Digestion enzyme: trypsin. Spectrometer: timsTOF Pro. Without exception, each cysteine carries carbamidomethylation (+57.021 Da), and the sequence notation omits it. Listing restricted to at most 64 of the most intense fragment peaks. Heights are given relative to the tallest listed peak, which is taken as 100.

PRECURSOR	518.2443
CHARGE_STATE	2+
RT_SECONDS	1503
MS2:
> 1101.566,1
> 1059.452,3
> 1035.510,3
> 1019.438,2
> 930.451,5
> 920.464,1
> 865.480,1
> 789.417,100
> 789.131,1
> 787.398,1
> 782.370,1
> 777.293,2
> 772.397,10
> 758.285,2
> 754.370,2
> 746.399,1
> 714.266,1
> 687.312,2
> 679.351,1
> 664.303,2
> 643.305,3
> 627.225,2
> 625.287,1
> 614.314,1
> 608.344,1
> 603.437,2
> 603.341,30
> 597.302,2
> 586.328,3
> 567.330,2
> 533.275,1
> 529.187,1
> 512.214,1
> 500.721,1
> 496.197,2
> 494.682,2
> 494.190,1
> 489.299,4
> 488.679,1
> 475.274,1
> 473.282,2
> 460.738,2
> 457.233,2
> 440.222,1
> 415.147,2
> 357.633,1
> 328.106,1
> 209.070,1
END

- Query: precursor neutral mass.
  Subtract 1.00728 from the m/z and multiply the result by 2: 1034.474 Da.

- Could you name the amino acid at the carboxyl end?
  Lysine, symbol K.

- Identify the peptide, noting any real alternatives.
  DMWNQTLK, 0.99

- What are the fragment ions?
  {"y4": 489.299, "y5": 603.341, "y6": 789.417, "y7": 920.464, "y7++": 460.738, "y6-NH3": 772.397, "b3-H2O": 415.147, "b4-H2O": 529.187, "b6-H2O": 758.285, "internal-NQTL": 457.233}

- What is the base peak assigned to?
  The ion y6 gives the peak at m/z 789.417; it corresponds to the last 6 residues (WNQTLK), charge 1+.

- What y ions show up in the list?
  y4, y5, y6 and y7.

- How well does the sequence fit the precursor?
  Since the calculated m/z is 518.2500, the error works out to -11.1 ppm.